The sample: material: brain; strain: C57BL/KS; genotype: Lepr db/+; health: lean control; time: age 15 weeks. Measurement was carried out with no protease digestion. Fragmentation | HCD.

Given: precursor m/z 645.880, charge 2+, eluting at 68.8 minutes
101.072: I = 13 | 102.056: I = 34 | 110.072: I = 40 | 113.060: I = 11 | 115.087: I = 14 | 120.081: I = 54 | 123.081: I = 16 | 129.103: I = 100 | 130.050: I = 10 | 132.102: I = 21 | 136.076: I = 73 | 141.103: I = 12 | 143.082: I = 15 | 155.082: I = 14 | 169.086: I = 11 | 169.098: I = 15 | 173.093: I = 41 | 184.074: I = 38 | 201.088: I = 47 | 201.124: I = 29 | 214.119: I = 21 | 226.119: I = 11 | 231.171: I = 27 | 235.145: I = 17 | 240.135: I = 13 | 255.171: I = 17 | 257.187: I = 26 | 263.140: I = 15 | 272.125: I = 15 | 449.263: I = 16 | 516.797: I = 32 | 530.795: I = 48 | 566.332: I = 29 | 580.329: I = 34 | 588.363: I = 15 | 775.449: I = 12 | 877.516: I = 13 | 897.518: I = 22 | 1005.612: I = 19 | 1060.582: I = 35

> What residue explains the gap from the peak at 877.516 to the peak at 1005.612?
Subtraction gives 128.096, which matches the residue mass of lysine (K) (128.095).

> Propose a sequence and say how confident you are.
DGIKDRVLYVL [99%]

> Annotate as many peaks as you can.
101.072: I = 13 ? | 102.056: I = 34 ? | 110.072: I = 40 ? | 113.060: I = 11 ? | 115.087: I = 14 ? | 120.081: I = 54 ? | 123.081: I = 16 ? | 129.103: I = 100 ? | 130.050: I = 10 ? | 132.102: I = 21 y1 | 136.076: I = 73 Y immonium | 141.103: I = 12 ? | 143.082: I = 15 ? | 155.082: I = 14 ? | 169.086: I = 11 ? | 169.098: I = 15 ? | 173.093: I = 41 ? | 184.074: I = 38 ? | 201.088: I = 47 ? | 201.124: I = 29 ? | 214.119: I = 21 ? | 226.119: I = 11 ? | 231.171: I = 27 y2 | 235.145: I = 17 ? | 240.135: I = 13 ? | 255.171: I = 17 ? | 257.187: I = 26 ? | 263.140: I = 15 ? | 272.125: I = 15 ? | 449.263: I = 16 b8^2+ | 516.797: I = 32 ? | 530.795: I = 48 b9^2+ | 566.332: I = 29 ? | 580.329: I = 34 b10^2+ | 588.363: I = 15 y10^2+ | 775.449: I = 12 ? | 877.516: I = 13 y7 | 897.518: I = 22 b8 | 1005.612: I = 19 y8 | 1060.582: I = 35 b9

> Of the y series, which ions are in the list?
y1, y2, y7, y8 and y10.

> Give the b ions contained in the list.
b8, b9 and b10.